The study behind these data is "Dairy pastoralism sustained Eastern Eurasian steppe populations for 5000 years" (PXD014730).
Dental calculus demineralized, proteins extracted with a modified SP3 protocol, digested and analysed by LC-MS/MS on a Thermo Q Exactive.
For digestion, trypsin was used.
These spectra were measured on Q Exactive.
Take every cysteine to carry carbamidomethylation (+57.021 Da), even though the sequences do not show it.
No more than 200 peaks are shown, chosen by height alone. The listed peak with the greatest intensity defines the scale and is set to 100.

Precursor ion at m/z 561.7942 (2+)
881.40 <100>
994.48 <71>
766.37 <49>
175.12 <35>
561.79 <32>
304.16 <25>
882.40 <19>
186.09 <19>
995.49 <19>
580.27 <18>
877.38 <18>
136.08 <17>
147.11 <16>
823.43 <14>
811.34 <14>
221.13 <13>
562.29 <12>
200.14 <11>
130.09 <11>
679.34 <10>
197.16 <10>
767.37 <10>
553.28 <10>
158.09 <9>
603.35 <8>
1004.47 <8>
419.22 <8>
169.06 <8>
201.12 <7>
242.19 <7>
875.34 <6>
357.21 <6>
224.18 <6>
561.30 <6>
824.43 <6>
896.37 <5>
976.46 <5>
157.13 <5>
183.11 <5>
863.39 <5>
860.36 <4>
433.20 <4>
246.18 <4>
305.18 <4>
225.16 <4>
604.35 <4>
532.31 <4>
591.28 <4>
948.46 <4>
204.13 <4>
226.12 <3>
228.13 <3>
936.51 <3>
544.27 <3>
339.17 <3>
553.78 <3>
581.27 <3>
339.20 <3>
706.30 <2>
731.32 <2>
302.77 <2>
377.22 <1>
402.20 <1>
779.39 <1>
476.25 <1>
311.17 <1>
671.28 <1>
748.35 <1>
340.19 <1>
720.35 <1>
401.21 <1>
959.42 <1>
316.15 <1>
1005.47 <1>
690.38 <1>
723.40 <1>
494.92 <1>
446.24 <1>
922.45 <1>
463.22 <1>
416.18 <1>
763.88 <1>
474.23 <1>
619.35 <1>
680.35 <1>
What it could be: {"KLDSVFEER": 0.99}
Mods: none
Chemical formula: C49H79N13O17
Calculated monoisotopic mass: 1121.5717 Da
Precursor mass error: +1.9 ppm
Matched intensity: 62%
Bonds covered: 8 of 8
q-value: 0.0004
Order not shown by the fragments: none
Assignments: 881.40 (y7+) | 994.48 (y8+) | 766.37 (y6+) | 175.12 (y1+) | 561.79 (parent++) | 304.16 (y2+) | 882.40 (y7+ M+1) | 995.49 (y8+ M+1) | 580.27 (y4+) | 562.29 (parent++ M+1) | 679.34 (y5+) | 767.37 (y6+ M+1) | 553.28 (parent-NH3++) | 158.09 (y1-NH3+) | 242.19 (b2+) | 357.21 (b3+) | 224.18 (b2-H2O+) | 863.39 (y7-H2O+) | 433.20 (y3+) | 225.16 (b2-NH3+) | 948.46 (b8+) | 553.78 (parent-NH3++ M+1) | 581.27 (y4+ M+1) | 339.20 (b3-H2O+) | 340.19 (b3-NH3+) | 401.21 (b7-H2O++) | 316.15 (internal LDS) | 690.38 (b6+) | 463.22 (internal SVFE) | 416.18 (y3-NH3+) | 680.35 (y5+ M+1)